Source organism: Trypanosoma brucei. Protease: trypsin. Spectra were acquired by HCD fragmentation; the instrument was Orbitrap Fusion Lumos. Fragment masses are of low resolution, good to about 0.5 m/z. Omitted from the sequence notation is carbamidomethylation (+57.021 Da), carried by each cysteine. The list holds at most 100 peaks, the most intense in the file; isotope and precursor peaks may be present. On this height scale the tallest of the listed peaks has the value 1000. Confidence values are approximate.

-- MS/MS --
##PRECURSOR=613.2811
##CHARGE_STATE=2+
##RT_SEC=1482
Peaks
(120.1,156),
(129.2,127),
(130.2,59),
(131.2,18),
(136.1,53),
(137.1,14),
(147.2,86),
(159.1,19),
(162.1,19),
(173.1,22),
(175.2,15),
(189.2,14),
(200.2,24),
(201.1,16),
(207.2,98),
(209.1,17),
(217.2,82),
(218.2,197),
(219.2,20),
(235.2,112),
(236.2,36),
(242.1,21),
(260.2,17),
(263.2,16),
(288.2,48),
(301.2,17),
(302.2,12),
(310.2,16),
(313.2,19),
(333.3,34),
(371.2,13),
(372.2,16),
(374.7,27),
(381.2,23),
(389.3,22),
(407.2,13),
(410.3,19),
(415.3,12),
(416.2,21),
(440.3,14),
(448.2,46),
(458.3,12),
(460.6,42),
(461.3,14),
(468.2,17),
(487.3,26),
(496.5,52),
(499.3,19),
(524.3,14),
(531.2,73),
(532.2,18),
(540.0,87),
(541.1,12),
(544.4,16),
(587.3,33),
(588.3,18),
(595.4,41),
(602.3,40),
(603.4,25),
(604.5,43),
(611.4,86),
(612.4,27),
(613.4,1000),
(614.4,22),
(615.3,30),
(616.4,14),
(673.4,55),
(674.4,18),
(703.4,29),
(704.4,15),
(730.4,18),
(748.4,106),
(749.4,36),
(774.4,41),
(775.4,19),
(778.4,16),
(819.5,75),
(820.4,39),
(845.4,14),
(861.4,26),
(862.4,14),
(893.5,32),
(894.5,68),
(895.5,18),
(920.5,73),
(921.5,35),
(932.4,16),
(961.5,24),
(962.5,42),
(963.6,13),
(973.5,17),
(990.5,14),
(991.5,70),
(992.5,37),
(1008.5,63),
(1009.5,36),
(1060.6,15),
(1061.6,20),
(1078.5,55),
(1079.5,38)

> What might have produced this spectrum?
FSATAHYDDAK, probability 99%

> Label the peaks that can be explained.
129.2: y1-H2O, 136.1: imm Y, 147.2: y1, 200.2: y2-H2O, 207.2: a2, 217.2: b2-H2O, 218.2: y2, 235.2: b2, 288.2: b3-H2O, 333.3: y3, 389.3: b4-H2O, 407.2: b4, 410.3: y7++, 448.2: y4, 496.5: y9++, 540.0: y10++, 604.5: parent-H2O++, 615.3: b6, 616.4: b6 isotope, 730.4: y6-H2O, 748.4: y6, 749.4: y6 isotope, 778.4: b7, 819.5: y7, 820.4: y7 isotope, 893.5: b8, 920.5: y8, 921.5: y8 isotope, 973.5: y9-H2O, 990.5: b9-H2O, 991.5: y9, 992.5: y9 isotope, 1008.5: b9, 1009.5: b9 isotope, 1060.6: y10-H2O, 1078.5: y10

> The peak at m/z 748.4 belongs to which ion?
The ion y6 gives the peak at m/z 748.4; it corresponds to the last 6 residues (HYDDAK), charge 1+.

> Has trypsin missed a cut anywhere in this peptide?
None.

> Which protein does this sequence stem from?
Uncharacterized protein (Tb09.160.0410, Q38G00), residues 126 to 136.